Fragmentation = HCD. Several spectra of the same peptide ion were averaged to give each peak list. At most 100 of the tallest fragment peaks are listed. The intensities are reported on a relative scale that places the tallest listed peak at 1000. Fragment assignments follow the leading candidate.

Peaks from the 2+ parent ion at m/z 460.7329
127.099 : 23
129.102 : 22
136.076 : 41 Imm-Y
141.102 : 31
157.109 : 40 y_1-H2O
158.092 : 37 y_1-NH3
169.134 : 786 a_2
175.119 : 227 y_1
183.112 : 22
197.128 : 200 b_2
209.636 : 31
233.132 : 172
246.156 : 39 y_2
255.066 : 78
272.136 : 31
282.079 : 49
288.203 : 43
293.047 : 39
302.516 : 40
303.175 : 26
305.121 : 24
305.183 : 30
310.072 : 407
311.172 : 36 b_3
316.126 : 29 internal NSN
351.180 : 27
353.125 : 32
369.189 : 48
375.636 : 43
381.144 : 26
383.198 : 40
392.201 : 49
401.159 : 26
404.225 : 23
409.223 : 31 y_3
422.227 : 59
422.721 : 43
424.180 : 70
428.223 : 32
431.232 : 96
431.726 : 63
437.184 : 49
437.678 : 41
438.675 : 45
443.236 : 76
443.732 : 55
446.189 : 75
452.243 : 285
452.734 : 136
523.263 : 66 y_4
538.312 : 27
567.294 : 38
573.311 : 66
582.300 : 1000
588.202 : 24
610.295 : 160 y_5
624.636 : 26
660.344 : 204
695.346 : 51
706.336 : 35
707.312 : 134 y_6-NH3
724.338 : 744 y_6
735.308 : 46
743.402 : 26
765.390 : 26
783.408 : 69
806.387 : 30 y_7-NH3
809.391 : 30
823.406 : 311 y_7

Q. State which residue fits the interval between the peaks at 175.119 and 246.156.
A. The spacing of 71.037 matches alanine (A), whose residue mass is 71.037.

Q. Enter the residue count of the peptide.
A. Its length is 8 residues.

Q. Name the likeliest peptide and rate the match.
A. PVNSNYAR
Probability: 99%

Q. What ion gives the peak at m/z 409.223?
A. m/z 409.223 is labelled y_3, which refers to the last 3 residues (YAR), charge 1+.